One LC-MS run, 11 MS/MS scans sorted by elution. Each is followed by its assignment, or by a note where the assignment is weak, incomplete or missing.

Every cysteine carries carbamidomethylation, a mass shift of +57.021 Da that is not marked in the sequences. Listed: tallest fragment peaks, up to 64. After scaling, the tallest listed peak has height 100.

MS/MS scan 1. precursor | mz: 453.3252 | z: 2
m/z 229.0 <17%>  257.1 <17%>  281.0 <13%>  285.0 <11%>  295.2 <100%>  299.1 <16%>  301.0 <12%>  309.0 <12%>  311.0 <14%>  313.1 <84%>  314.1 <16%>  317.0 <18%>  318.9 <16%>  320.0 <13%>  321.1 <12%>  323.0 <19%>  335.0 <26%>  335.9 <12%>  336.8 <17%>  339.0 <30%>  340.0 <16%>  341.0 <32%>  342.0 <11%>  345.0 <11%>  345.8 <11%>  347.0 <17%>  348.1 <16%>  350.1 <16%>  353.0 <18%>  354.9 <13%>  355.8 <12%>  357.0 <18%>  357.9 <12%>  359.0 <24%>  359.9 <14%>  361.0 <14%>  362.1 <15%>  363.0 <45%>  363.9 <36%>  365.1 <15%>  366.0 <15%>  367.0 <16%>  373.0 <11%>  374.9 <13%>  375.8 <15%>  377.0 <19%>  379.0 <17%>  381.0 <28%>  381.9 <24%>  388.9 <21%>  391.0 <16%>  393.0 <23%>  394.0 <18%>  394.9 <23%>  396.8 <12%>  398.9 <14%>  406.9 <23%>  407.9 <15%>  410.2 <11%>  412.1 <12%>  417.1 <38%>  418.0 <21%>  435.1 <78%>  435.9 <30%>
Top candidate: no reliable match

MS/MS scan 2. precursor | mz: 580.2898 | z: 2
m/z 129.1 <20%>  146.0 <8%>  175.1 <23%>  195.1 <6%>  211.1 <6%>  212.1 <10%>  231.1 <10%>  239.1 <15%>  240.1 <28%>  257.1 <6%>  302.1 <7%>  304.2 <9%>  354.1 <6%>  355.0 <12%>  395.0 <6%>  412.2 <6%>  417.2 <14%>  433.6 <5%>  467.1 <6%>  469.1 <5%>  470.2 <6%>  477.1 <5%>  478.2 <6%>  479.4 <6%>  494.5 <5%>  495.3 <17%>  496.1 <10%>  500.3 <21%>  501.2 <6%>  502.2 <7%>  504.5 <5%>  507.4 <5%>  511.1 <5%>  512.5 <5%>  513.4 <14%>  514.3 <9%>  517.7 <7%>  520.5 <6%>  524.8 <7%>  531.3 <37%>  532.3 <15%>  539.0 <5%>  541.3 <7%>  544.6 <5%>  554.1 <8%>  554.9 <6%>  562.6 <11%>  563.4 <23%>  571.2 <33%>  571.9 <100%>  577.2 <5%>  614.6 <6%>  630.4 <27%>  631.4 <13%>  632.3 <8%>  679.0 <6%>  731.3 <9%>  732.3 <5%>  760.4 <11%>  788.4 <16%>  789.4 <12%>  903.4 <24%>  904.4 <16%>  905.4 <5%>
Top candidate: QQDGTVNLER
How sure: almost certain, 99%
Error: +1.8 ppm
Peak labels: y1 (175.1) | y2 (304.2) | y3 (417.2) | y4 (531.3) | y5 (630.4) | y6 (731.3) | y7 (788.4) | y8 (903.4) | b2 (257.1) | b2-H2O (239.1) | b2-NH3 (240.1) | b3-H2O (354.1) | b3-NH3 (355.0) | b4-NH3 (412.2) | a5 (502.2) | parent-H2O^2 (571.2) | y4 M+1 (532.3) | y5 M+1 (631.4) | y6 M+1 (732.3) | y8 M+1 (904.4)

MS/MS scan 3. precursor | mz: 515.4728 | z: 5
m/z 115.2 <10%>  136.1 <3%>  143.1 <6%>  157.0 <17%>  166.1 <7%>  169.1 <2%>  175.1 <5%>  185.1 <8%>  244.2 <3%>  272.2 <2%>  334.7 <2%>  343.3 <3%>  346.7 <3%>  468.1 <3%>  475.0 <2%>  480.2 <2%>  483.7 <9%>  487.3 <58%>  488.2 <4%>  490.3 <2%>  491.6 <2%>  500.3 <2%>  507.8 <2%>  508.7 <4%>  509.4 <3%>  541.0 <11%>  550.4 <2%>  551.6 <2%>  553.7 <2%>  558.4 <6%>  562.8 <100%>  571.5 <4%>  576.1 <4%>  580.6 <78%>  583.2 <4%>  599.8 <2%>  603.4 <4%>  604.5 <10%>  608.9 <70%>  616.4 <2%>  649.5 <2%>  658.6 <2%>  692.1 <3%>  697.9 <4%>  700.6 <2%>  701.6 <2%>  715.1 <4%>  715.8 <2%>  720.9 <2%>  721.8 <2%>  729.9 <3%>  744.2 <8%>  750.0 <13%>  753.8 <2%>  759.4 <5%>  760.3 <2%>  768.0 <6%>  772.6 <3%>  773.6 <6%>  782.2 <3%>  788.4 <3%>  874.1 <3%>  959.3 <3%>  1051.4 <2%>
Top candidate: LGIGM(+15.99)LGISDGGEVSVIVSSVSPMPR
How sure: more likely than not, 65%
Peak labels: y1 (175.1) | y2 (272.2) | y4 (500.3) | y14^2 (744.2) | y15^2 (772.6) | b10^2 (487.3) | b13^2 (608.9) | y1-H2O (157.0)

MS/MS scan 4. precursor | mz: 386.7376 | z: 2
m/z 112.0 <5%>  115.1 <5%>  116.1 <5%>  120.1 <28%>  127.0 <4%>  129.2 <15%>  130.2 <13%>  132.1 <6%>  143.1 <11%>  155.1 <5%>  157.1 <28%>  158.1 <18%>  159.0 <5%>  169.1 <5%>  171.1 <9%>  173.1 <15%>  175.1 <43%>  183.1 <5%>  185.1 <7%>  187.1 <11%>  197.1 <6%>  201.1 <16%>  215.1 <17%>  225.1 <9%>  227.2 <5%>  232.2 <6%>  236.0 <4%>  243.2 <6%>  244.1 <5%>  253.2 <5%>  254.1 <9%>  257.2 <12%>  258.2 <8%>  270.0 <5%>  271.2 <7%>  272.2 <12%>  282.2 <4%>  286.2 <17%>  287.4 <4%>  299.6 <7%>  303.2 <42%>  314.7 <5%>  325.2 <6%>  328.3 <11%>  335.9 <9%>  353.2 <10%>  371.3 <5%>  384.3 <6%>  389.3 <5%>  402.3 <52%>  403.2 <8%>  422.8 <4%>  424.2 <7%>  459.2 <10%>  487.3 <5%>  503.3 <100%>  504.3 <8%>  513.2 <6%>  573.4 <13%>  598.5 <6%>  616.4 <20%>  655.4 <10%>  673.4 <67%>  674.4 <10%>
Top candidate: VGLTVAGR
How sure: highly likely, 95%
Error: +0.5 ppm
Peak labels: y1 (175.1) | y2 (232.2) | y3 (303.2) | y4 (402.3) | y5 (503.3) | y6 (616.4) | y7 (673.4) | b2 (157.1) | b4 (371.3) | y2-NH3 (215.1) | y3-NH3 (286.2) | y4-H2O (384.3) | y7-H2O (655.4) | b4-H2O (353.2) | a2 (129.2) | y4 M+1 (403.2) | y5 M+1 (504.3) | y7 M+1 (674.4)

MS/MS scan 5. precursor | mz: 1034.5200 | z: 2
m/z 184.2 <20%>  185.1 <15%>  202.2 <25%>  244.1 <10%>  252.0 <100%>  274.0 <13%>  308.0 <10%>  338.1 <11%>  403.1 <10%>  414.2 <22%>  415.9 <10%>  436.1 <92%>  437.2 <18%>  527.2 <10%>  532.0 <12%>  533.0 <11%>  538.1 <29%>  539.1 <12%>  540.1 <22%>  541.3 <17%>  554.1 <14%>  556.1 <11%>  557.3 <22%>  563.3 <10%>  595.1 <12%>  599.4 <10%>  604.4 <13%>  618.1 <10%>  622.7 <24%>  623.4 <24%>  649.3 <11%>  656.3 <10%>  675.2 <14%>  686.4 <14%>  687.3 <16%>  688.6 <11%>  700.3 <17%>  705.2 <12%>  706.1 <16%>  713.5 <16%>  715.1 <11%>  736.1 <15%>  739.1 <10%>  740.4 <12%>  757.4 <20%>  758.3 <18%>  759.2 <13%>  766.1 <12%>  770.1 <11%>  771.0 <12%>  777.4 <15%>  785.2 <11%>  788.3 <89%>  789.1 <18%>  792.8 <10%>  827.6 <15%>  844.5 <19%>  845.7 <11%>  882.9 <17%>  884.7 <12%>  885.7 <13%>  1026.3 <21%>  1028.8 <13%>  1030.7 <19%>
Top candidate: ALDQEQKPEQIAIDEQGR
How sure: less likely, 30%
Peak labels: y5 (604.4) | y7 (788.3) | b5 (557.3) | b5-NH3 (540.1)

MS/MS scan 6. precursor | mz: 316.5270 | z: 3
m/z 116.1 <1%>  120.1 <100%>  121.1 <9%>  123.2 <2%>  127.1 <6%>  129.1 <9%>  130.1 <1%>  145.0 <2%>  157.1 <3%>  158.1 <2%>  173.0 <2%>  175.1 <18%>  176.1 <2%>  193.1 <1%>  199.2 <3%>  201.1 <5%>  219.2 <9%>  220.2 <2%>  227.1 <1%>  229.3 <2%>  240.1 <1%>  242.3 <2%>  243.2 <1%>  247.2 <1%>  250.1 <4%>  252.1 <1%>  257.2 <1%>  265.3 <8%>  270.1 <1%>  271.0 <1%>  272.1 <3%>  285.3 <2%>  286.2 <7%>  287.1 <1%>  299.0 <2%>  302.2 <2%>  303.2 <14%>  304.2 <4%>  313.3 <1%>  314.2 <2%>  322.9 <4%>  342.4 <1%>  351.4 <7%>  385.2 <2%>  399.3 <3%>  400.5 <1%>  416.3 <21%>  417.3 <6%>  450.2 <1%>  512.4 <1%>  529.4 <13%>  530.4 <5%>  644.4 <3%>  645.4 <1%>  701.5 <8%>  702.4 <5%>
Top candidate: FVGDLLKR
How sure: almost certain, 98%
Error: -0.9 ppm
Peak labels: y1 (175.1) | y2 (303.2) | y3 (416.3) | y4 (529.4) | y4^2 (265.3) | y5 (644.4) | y5^2 (322.9) | y6 (701.5) | y6^2 (351.4) | b3 (304.2) | y1-H2O (157.1) | y3-NH3 (399.3) | b4-H2O^2 (201.1) | a2 (219.2) | immonium F (120.1) | y3-NH3 M+1 (400.5) | y3 M+1 (417.3) | y4 M+1 (530.4) | y6 M+1 (702.4)

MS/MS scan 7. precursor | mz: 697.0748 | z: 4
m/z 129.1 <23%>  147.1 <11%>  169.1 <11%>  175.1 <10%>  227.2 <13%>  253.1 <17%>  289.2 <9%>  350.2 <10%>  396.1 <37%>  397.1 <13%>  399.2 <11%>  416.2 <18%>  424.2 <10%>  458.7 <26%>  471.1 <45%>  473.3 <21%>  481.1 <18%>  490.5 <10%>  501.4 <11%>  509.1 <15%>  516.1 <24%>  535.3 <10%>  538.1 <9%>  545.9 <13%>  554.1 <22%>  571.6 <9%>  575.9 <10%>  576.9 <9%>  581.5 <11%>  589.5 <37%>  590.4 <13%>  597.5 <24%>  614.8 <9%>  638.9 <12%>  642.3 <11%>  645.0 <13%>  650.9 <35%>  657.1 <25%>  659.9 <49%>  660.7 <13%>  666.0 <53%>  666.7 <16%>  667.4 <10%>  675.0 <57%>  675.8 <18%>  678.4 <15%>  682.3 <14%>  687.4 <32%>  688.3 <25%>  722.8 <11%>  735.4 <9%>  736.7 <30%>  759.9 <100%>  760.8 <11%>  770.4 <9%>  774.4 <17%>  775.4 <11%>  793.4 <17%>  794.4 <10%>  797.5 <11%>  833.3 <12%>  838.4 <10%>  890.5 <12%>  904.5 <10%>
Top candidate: not identified

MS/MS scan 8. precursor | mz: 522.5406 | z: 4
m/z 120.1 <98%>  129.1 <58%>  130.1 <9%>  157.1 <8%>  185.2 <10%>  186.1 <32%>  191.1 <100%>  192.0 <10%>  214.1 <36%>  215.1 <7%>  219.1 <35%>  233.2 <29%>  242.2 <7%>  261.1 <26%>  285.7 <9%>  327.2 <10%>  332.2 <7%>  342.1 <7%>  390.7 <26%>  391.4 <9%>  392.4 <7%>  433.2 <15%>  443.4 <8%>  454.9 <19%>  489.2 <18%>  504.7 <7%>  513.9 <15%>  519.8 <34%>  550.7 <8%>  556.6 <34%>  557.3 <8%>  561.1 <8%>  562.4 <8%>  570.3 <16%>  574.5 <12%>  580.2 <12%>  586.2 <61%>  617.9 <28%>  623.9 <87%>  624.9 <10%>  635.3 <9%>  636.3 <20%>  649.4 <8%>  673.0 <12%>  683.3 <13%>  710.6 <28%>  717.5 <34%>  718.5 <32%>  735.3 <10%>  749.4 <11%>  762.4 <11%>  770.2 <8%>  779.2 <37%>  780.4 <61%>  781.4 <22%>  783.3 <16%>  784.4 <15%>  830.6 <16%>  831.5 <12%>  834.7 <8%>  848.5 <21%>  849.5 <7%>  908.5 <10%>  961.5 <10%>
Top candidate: not identified

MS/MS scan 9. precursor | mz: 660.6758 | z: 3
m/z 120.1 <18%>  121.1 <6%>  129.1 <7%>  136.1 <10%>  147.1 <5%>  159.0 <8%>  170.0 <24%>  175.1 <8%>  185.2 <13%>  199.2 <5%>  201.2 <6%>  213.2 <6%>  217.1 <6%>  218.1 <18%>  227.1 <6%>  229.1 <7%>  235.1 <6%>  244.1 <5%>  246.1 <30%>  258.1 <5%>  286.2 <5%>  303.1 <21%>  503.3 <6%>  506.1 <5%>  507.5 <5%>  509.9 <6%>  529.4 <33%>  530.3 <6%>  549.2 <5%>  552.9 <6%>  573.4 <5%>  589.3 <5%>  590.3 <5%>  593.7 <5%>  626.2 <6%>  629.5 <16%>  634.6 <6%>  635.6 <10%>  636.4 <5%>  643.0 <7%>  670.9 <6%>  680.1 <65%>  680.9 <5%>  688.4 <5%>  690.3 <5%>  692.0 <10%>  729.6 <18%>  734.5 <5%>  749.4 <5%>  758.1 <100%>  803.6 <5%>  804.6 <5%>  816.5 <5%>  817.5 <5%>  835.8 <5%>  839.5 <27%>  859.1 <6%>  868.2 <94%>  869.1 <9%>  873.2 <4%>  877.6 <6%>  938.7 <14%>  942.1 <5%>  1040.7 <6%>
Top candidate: NMGYGVTAEPVAFVVNRR
How sure: almost certain, 99%
Error: +0.4 ppm
Peak labels: y1 (175.1) | y9^2 (529.4) | y11^2 (629.5) | y12^2 (680.1) | y13^2 (729.6) | y14^2 (758.1) | y15^2 (839.5) | y16^2 (868.2) | b2 (246.1) | b3 (303.1) | b2-NH3 (229.1) | a2 (218.1) | immonium F (120.1) | immonium Y (136.1)

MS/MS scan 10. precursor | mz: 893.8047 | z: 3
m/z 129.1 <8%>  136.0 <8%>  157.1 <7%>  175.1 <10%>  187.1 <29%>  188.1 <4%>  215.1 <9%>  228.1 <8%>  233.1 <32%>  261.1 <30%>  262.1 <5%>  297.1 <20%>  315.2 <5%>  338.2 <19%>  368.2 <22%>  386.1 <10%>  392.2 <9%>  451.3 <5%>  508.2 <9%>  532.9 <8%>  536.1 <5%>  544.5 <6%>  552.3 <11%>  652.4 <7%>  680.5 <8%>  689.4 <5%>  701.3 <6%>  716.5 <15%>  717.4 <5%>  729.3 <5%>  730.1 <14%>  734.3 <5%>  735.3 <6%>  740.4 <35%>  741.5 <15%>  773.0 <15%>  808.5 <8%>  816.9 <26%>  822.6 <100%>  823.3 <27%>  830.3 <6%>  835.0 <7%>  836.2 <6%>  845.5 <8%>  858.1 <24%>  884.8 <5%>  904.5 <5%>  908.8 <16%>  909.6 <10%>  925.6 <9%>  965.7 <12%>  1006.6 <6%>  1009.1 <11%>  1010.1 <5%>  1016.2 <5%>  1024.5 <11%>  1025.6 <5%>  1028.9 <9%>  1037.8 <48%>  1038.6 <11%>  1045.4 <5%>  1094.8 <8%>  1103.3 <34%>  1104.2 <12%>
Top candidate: TLPYM(+15.99)GANTGLIGANTYGKPVGQIAR
How sure: highly likely, 90%
Error: +2.7 ppm
Peak labels: y1 (175.1) | y5 (544.5) | y7 (740.4) | y9 (925.6) | y12^2 (652.4) | y14^2 (716.5) | y15^2 (773.0) | y17^2 (858.1) | y18^2 (908.8) | y19^2 (965.7) | y22^2 (1103.3) | y24^3 (822.6) | b2 (215.1) | y1-H2O (157.1) | y2-H2O (228.1) | a2 (187.1) | immonium Y (136.0) | y7 M+1 (741.5)

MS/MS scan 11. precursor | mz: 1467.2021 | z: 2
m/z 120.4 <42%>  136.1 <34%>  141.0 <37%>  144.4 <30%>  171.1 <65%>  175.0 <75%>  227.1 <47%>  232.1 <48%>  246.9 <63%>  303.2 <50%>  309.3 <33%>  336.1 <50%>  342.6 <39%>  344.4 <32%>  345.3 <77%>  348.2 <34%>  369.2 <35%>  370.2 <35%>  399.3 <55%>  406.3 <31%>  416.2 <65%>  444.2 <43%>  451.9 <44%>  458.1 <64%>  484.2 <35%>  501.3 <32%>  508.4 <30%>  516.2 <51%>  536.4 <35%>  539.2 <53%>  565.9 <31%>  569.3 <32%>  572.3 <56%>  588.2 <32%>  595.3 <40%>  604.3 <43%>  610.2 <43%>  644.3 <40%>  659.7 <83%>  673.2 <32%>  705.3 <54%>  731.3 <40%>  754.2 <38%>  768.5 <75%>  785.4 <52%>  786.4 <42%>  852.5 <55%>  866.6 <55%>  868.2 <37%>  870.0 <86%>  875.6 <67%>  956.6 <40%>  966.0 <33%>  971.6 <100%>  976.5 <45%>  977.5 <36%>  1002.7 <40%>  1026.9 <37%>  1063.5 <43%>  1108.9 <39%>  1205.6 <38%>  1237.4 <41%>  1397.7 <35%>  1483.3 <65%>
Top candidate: VFAPTGGQTGDYGYAELSGSPFSAEVLGR
How sure: highly likely, 85%
Error: +0.6 ppm
Peak labels: y1 (175.0) | y2 (232.1) | y3 (345.3) | y4 (444.2) | y6 (644.3) | y7 (731.3) | b5 (516.2) | immonium Y (136.1)

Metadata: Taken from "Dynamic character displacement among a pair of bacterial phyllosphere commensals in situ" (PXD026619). Organisms in this study: Rhizobium sp. Leaf68 and Sphingomonas sp. Leaf257. The protease here was trypsin. Fragmentation was carried out by HCD, with Orbitrap Fusion as the instrument. MS2 resolution: low (0.5 m/z tolerance).